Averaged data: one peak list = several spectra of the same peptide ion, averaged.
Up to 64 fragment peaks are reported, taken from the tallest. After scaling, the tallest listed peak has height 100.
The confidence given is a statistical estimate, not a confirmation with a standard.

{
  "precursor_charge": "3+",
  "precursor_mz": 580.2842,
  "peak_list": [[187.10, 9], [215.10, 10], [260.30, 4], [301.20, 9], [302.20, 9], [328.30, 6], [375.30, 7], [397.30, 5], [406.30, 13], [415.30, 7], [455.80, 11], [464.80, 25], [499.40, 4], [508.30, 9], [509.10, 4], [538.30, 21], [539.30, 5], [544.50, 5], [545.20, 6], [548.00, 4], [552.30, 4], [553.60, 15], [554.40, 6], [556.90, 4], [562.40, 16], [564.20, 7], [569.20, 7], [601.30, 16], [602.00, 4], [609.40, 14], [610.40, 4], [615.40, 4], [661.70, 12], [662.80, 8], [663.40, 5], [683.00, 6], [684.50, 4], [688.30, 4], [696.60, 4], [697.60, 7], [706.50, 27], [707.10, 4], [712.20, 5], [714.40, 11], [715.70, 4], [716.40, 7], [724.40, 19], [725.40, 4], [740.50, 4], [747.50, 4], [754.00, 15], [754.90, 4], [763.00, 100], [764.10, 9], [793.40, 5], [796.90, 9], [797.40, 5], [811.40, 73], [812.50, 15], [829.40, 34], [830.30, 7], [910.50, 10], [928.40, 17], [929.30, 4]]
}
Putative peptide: DVISGDELVSDAYDLK
Match probability: 99%
Other contenders: none
PTMs: none
Calculated monoisotopic mass: 1737.8309 Da
Bond coverage: 11 of 15
Assigned peaks: {"a2": 187.10, "b2": 215.10, "y2": 260.30, "b3": 328.30, "y3": 375.30, "y7^2+ or b8-H2O^2+": 406.30, "y8^2+ or b9-H2O^2+": 455.80, "b9^2+": 464.80, "b10^2+": 508.30, "y4": 538.30, "y4 M+1": 539.30, "b12^2+": 601.30, "y5": 609.40, "y5 M+1": 610.40, "b13^2+": 683.00, "a7": 688.30, "y13^2+": 706.50, "b7": 716.40, "y6": 724.40, "y6 M+1": 725.40, "b14^2+": 740.50, "y14-H2O^2+": 754.00, "y14^2+": 763.00, "y7-H2O": 793.40, "b15^2+": 796.90, "y7": 811.40, "b8": 829.40, "b8 M+1": 830.30, "y8": 910.50, "b9": 928.40, "b9 M+1": 929.30}

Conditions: Biological source: Schizosaccharomyces pombe. Fragmentation by CID. The fragment scans are low resolution (about ±0.5 m/z).